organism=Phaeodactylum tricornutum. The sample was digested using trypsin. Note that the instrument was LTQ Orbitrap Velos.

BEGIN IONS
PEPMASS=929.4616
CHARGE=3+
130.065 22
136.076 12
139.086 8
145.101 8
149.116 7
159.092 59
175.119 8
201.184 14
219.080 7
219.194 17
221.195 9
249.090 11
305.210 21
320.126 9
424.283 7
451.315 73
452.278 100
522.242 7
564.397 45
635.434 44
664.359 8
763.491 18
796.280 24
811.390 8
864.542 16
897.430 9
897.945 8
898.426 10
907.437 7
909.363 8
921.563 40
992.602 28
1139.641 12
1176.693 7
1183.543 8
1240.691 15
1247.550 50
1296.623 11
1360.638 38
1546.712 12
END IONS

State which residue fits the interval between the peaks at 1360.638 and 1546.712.
That is a gap of 186.074, so it matches tryptophan (W) (residue mass 186.079).

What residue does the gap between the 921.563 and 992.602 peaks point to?
A difference of 71.039 is observed; it matches alanine (A), residue mass 71.037.

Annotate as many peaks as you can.
451.315 -> y(1) +K[iTRAQ8plex] | 564.397 -> y(2) +I | 635.434 -> y(3) +A | 763.491 -> y(4) +Q | 864.542 -> y(5) +T | 921.563 -> y(6) +G | 992.602 -> y(7) +A | 1139.641 -> y(8) +M[Oxidation] | 1240.691 -> y(9) +T | 452.278 -> b(1) +[iTRAQ8plex]-F | 664.359 -> b(3) +PD | 811.390 -> b(4) +M[Oxidation] | 898.426 -> b(5) +S | 1247.550 -> b(8) +YAD | 1360.638 -> b(9) +L | 1546.712 -> b(10) +W | 424.283 -> a(1) | 219.080 -> M[Oxidation]A internal | 249.090 -> TM[Oxidation] internal | 320.126 -> TM[Oxidation]A internal | 136.076 -> imm. Y | 159.092 -> imm. W | 305.210 -> intact tag

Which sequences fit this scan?
[iTRAQ8plex]-FPDM[Oxidation]SYADLWTM[Oxidation]AGTQAIK[iTRAQ8plex]
P(correct): 0.90

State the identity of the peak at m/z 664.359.
Assignment for m/z 664.359: b(3), i.e. the first 3 residues (FPD), charge 1+.